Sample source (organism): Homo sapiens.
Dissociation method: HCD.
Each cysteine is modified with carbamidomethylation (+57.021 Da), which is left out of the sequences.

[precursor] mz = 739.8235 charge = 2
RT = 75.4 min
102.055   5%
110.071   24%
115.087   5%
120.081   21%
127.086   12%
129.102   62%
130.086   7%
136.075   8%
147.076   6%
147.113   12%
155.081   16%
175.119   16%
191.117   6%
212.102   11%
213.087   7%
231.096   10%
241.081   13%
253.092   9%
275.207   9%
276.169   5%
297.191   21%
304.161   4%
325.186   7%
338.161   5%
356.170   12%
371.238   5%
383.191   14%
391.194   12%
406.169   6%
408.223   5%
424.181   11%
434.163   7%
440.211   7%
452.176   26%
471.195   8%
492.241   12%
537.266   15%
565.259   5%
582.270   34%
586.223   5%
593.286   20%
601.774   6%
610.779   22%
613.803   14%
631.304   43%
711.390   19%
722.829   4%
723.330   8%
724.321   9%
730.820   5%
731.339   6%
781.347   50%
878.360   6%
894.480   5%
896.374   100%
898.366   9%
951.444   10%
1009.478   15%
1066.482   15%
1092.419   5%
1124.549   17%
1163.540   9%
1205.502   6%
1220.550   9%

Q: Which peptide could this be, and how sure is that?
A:
1) EEGPGIDGMTTSER | 0.99

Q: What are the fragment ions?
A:
- y1, 175.119
- y2, 304.161
- y3, 391.194
- y4, 492.241
- y5, 593.286
- y6, 724.321
- y7, 781.347
- y8, 896.374
- y10, 1066.482
- y11, 1163.540
- y11++, 582.270
- y12, 1220.550
- y12++, 610.779
- y8-H2O, 878.360
- y12-H2O++, 601.774
- b2-H2O, 241.081
- b5-H2O, 452.176
- b6-H2O, 565.259
- a1, 102.055
- a2, 231.096
- precursor-H2O++, 730.820
- int. GP-CO, 127.086
- int. GP, 155.081
- int. GPG, 212.102
- int. GPGI, 325.186
- int. PGID, 383.191
- int. PGIDG, 440.211

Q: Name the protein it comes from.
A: Symplekin (SYMPK, Q92797), residues 22 to 35.

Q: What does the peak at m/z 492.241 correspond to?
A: m/z 492.241 is y4: the last 4 residues (TSER), charge 1+.

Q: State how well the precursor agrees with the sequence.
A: Theoretical m/z = 739.8250, thus error = -2.1 ppm.